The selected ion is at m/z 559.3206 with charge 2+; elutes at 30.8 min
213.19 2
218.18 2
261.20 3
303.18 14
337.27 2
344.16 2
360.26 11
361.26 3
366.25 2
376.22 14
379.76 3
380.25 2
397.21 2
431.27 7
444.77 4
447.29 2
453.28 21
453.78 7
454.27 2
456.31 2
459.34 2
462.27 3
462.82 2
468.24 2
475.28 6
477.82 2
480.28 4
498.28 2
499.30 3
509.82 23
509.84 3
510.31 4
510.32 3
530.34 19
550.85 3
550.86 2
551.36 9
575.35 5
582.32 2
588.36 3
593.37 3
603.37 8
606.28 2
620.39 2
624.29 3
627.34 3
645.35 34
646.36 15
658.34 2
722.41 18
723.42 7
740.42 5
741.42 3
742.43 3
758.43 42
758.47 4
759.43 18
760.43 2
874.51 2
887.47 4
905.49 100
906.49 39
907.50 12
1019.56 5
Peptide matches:
- VIFLDVKHF [very strong]
Modified residues: none; Formula: C56H84N12O12; Calculated mass: 1116.6332 Da; Bonds covered: 7 of 8; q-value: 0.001; Source protein: Alpha-crystallin A chain (CRYAA, P02489); Position in protein: 72-80; Organism: Homo sapiens
Peak annotations:
213.19 2 b2
218.18 2 ?
261.20 3 ?
303.18 14 y2
337.27 2 ?
344.16 2 ?
360.26 11 b3
361.26 3 b3 isotope
366.25 2 ?
376.22 14 ?
379.76 3 y6++
380.25 2 ?
397.21 2 ?
431.27 7 y3
444.77 4 ?
447.29 2 ?
453.28 21 y7++
453.78 7 ?
454.27 2 ?
456.31 2 ?
459.34 2 ?
462.27 3 ?
462.82 2 ?
468.24 2 ?
475.28 6 ?
477.82 2 ?
480.28 4 ?
498.28 2 ?
499.30 3 ?
509.82 23 y8++
509.84 3 ?
510.31 4 ?
510.32 3 ?
530.34 19 y4
550.85 3 ?
550.86 2 ?
551.36 9 ?
575.35 5 ?
582.32 2 ?
588.36 3 b5
593.37 3 ?
603.37 8 ?
606.28 2 ?
620.39 2 ?
624.29 3 ?
627.34 3 y5-H2O
645.35 34 y5
646.36 15 y5 isotope
658.34 2 ?
722.41 18 ?
723.42 7 ?
740.42 5 y6-H2O
741.42 3 ?
742.43 3 ?
758.43 42 y6
758.47 4 ?
759.43 18 ?
760.43 2 ?
874.51 2 ?
887.47 4 y7-H2O
905.49 100 y7
906.49 39 y7 isotope
907.50 12 ?
1019.56 5 ?

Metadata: Organism(s): Homo sapiens. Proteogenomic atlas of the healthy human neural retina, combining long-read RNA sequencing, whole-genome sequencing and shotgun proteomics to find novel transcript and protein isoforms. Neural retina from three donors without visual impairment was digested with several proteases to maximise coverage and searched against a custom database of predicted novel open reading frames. Experimental condition: material: neural retina; clinical group: healthy (no visual impairment). The digest was prepared with chymotrypsin. The measurements were made on timsTOF Pro 2. Expect fragment mass errors of up to 0.5 m/z.